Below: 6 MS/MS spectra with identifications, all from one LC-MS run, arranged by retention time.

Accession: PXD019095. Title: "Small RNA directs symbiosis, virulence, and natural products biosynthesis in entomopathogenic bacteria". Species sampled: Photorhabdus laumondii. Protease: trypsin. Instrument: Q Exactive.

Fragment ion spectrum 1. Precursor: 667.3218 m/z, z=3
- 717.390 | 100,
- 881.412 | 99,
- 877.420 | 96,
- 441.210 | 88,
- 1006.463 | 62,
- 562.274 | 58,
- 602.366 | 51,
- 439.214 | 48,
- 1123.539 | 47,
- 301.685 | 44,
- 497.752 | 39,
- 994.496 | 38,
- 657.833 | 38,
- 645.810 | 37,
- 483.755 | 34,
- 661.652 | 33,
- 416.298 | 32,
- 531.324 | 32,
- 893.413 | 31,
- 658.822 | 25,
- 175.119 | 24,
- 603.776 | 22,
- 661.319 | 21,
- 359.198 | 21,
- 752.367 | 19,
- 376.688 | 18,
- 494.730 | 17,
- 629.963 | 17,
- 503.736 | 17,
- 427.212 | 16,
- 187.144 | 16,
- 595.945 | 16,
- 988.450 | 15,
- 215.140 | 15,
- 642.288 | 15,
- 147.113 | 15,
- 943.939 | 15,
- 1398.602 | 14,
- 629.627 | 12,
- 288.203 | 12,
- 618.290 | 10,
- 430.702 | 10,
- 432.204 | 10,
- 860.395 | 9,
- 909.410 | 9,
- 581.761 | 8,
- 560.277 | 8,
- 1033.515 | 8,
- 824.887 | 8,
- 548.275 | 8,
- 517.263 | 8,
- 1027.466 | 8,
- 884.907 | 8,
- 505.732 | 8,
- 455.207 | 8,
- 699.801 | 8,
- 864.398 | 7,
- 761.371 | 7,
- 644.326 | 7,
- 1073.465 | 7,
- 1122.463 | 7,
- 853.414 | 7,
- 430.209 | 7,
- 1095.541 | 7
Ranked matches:
- LTHREDEIEC(cam)N(deam)ADKIR (confident)
What each peak is: y1 175.119, a2 187.144, b2 215.140, y2 288.203, y5 2+ 301.685, y6 2+ 359.198, b6 2+ 376.688, y3 416.298, y7-H2O 2+ 430.209, y7-NH3 2+ 430.702, b7-H2O 2+ 432.204, y7 2+ 439.214, b7 2+ 441.210, y8-H2O 2+ 494.730, b8 2+ 497.752, y8 2+ 503.736, y4 531.324, y9 2+ 560.277, b9 2+ 562.274, y14 3+ 595.945, y5 602.366, y15 3+ 629.627, y15 3+ iso1 629.963, b10 2+ 642.288, prec-H2O 3+ 661.319, prec-NH3 3+ 661.652, b11 2+ 699.801, y6 717.390, b6 752.367, y13 2+ 824.887, a7 853.414, y7-NH3 860.395, y7 877.420, b7 881.412, y14-NH3 2+ 884.907, y14 2+ 893.413, y15 2+ 943.939, y8-H2O 988.450, b8 994.496, y8 1006.463, a9 1095.541, b9 1123.539, b11 1398.602

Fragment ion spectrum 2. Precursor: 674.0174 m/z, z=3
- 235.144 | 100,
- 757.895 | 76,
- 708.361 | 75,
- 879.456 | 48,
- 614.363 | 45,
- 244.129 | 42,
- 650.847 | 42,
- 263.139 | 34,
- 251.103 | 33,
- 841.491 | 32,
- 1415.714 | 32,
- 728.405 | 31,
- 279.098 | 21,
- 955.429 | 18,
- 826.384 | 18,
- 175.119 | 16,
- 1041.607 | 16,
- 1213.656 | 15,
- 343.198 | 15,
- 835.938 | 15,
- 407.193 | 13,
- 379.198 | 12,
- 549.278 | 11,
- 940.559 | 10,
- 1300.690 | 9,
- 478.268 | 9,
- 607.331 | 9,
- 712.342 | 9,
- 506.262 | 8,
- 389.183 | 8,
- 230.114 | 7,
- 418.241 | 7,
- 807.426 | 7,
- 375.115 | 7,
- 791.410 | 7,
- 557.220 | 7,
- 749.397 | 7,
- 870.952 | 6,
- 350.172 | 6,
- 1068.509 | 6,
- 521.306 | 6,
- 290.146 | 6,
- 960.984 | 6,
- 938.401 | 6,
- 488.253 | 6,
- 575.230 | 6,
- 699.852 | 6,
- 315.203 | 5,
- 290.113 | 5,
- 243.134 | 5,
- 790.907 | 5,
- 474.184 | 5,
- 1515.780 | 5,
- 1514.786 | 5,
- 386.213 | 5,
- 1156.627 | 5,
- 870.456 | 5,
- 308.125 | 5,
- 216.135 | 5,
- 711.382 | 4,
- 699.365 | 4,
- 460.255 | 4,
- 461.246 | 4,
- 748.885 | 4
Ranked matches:
- VYSGVVN(deam)SGDTVLNPVKDR (confident)
What each peak is: y1 175.119, KD-CO internal 216.135, a2 235.144, KD internal 244.129, YS internal 251.103, b2 263.139, YSG-H2O internal 290.113, y2 290.146, YSG internal 308.125, VKD internal 343.198, b3 350.172, N(deam)SGD internal 375.115, a4 379.198, b4-H2O 389.183, b4 407.193, y3 418.241, a5 478.268, b5-H2O 488.253, b5 506.262, y9 2+ 521.306, y11 2+ 607.331, y5 614.363, y12 2+ 650.847, y13-NH3 2+ 699.852, y13 2+ 708.361, y6-NH3 711.382, y6 728.405, y14-H2O 2+ 748.885, y14-H2O 2+ iso1 749.397, y14 2+ 757.895, y15 2+ 807.426, y16 2+ 835.938, y7 841.491, y17-H2O 2+ 870.456, y17-H2O 2+ iso1 870.952, y17 2+ 879.456, y8 940.559, y18 2+ 960.984, y9 1041.607, y10 1156.627, y11 1213.656, y12 1300.690, y13 1415.714, y14 1514.786, y14 iso1 1515.780

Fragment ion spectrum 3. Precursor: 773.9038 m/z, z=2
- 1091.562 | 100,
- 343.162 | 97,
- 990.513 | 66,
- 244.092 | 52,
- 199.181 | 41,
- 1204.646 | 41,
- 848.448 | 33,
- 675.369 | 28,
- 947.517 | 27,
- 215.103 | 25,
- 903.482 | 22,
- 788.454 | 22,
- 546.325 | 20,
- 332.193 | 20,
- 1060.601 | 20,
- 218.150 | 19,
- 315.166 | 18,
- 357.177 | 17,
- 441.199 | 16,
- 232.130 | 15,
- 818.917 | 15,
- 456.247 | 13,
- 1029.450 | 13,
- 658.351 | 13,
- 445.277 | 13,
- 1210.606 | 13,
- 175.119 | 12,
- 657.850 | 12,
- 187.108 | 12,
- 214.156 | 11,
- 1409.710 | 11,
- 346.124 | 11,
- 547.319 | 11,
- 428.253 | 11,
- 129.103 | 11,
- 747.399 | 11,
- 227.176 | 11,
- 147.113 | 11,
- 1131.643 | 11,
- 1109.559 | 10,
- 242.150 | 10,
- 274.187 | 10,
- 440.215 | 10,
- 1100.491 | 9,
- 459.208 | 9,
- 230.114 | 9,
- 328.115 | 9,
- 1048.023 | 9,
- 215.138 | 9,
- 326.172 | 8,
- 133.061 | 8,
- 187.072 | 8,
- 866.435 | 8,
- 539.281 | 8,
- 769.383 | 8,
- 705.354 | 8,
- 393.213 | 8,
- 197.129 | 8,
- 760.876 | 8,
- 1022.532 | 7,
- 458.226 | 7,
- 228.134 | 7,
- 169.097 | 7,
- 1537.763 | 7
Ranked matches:
- VDQLTSDIQ(deam)TLNAK (confident)
What each peak is: y1-H2O 129.103, y1 147.113, a2 187.108, LT-H2O internal 197.129, QL-CO internal 214.156, b2 215.103, LT internal 215.138, y2 218.150, LN internal 228.134, QL internal 242.150, DQ internal 244.092, a3 315.166, y3 332.193, b3 343.162, DQL internal 357.177, y4-NH3 428.253, y4 445.277, b4 456.247, DQLT internal 458.226, DIQ(deam)T internal 459.208, b5-H2O 539.281, y5 546.325, y5 iso1 547.319, y12-H2O 2+ 657.850, y12-H2O 2+ iso1 658.351, y6 675.369, y7 788.454, y8 903.482, y9 990.513, y10 1091.562, y11 1204.646

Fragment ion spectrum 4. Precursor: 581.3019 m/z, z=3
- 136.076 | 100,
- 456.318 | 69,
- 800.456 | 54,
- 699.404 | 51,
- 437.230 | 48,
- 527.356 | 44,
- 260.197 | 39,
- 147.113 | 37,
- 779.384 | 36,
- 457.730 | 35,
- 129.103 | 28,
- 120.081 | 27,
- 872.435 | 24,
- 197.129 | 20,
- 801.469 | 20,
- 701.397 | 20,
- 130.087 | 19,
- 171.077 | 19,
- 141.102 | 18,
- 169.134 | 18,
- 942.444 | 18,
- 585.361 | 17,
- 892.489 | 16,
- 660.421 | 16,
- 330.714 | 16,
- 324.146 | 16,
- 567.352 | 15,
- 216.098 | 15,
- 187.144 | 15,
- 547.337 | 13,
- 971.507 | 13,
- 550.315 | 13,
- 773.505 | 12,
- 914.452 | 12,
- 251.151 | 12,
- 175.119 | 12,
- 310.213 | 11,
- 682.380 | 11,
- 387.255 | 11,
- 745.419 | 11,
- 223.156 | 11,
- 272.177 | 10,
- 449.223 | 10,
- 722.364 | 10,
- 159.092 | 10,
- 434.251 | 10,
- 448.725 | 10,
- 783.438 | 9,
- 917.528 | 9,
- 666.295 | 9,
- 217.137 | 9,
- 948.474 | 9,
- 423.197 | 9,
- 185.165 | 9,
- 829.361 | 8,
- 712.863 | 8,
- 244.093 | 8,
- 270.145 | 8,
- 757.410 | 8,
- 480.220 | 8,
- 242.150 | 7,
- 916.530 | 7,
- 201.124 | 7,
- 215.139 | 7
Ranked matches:
- IWHIGN(deam)GYTNEPVLK (fairly confident)
What each peak is: y1-H2O 129.103, y1-NH3 130.087, Imm-Y 136.076, y1 147.113, Imm-W 159.092, PV-CO internal 169.134, PV internal 197.129, TN internal 216.098, HI-CO internal 223.156, NE internal 244.093, HI internal 251.151, y2 260.197, a2 272.177, PVL internal 310.213, WH internal 324.146, HIGN(deam) internal 423.197, b3 437.230, y4 456.318, b4 550.315, y5-H2O 567.352, y5 585.361, y6-NH3 682.380, y6 699.404, y13-H2O 2+ 712.863, b6 722.364, b7 779.384, y7 800.456, y7 iso1 801.469, a8 914.452, b8 942.444

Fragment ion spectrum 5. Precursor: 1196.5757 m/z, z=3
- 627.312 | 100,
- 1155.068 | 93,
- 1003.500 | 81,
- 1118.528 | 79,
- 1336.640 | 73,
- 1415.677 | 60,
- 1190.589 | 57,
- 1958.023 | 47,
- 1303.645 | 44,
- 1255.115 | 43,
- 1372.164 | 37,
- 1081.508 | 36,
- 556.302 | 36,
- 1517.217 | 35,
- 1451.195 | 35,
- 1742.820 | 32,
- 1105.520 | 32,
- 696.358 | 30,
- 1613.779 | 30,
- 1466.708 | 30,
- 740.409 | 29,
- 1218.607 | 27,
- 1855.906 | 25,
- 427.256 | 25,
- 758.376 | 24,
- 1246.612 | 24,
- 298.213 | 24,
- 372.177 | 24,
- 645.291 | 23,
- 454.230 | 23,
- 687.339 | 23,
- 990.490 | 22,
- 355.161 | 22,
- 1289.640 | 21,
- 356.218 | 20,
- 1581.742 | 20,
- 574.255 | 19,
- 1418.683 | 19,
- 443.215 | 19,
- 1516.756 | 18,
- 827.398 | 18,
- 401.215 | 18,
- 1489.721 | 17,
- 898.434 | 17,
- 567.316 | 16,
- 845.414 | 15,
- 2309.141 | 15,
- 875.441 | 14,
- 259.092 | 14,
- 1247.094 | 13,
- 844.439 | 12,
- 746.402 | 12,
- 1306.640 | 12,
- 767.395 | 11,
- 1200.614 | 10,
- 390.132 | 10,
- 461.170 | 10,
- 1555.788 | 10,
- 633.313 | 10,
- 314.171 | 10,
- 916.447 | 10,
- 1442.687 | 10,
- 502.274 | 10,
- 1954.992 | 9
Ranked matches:
- ALIEEMASAYEAPQEVIEFYGKN(deam)QELMNNVR (confident)
What each peak is: EE internal 259.092, b3 298.213, PQE internal 355.161, LIE internal 356.218, IEE internal 372.177, EEM internal 390.132, b4 427.256, PQEV internal 454.230, EEMA internal 461.170, y4 502.274, b5 556.302, PQEVI internal 567.316, y5 633.313, b6 687.339, PQEVIE internal 696.358, y6 746.402, b7 758.376, b8-H2O 827.398, b8 845.414, y7 875.441, b9-H2O 898.434, b9 916.447, y8 1003.500, y9 1118.528, y19 2+ 1155.068, y20 2+ 1190.589, y10 1246.612, y21 2+ 1255.115, y11 1303.645, y22 2+ 1336.640, y23 2+ 1372.164, y24 2+ 1415.677, y25-NH3 2+ 1442.687, y25 2+ 1451.195, y12 1466.708, y13 1613.779, y14 1742.820, y15 1855.906, y16 1954.992, y19 2309.141

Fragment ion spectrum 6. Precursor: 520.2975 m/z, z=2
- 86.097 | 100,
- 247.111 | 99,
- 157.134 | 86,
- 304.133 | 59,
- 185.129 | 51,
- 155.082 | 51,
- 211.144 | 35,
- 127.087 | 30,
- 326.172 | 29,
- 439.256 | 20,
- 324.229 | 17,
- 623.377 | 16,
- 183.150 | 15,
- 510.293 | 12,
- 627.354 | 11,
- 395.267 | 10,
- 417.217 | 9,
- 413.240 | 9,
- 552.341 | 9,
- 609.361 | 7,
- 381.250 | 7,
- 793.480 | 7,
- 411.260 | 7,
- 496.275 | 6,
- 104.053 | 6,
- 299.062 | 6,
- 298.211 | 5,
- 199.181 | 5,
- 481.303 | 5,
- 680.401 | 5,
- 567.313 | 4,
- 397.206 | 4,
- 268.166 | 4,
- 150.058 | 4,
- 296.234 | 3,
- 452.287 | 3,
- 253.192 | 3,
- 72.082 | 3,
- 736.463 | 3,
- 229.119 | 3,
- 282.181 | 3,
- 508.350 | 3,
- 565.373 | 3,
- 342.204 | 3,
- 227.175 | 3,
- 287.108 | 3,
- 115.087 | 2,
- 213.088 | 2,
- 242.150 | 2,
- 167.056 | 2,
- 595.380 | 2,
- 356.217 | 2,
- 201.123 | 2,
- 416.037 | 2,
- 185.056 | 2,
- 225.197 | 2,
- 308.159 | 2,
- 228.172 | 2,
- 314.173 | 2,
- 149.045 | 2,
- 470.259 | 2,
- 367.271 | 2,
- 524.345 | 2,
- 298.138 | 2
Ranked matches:
- AIIDPLIGPM (confident)
What each peak is: Imm-L/I 86.097, Imm-M 104.053, GP-CO internal 127.087, y1 150.058, GP internal 155.082, a2 157.134, PL-CO internal 183.150, b2 185.129, II-CO internal 199.181, ID-CO internal 201.123, PL internal 211.144, DP internal 213.088, II internal 227.175, ID internal 229.119, y2 247.111, IGP internal 268.166, b3 298.211, y3 304.133, PLI internal 324.229, IDP internal 326.172, IID internal 342.204, PLIG internal 381.250, b4 413.240, y4 417.217, IIDP internal 439.256, b5 510.293, a6 595.380, b6 623.377, y6 627.354, b7 736.463, b8 793.480